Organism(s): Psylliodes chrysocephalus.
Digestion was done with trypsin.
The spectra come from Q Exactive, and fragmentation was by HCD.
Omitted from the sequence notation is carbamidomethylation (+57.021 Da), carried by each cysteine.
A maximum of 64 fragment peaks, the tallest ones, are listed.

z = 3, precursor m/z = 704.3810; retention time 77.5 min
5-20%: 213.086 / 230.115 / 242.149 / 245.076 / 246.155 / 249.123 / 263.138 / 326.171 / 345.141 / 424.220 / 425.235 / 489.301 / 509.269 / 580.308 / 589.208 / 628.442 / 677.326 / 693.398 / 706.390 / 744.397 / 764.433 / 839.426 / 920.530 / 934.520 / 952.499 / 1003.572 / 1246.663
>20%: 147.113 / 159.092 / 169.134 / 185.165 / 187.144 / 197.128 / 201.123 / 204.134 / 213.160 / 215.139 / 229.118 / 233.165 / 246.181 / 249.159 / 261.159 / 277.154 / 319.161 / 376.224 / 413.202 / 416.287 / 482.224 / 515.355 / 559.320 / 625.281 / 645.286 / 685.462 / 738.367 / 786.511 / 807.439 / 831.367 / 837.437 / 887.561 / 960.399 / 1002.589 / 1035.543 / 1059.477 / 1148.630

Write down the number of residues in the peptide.
The peptide has 19 residues.

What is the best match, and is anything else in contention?
VIYLFTQDEDTTGIVGLVK, 99%

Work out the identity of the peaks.
147.113 [y1+], 246.181 [y2+], 416.287 [y4+], 515.355 [y5+], 628.442 [y6+], 685.462 [y7+], 786.511 [y8+], 887.561 [y9+], 1002.589 [y10+], 1246.663 [y12+], 213.160 [b2+], 376.224 [b3+], 489.301 [b4+], 185.165 [a2+], 345.141 [internal TQD]

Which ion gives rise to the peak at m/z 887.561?
The ion y9+ accounts for m/z 887.561: the last 9 residues (TTGIVGLVK), charge 1+.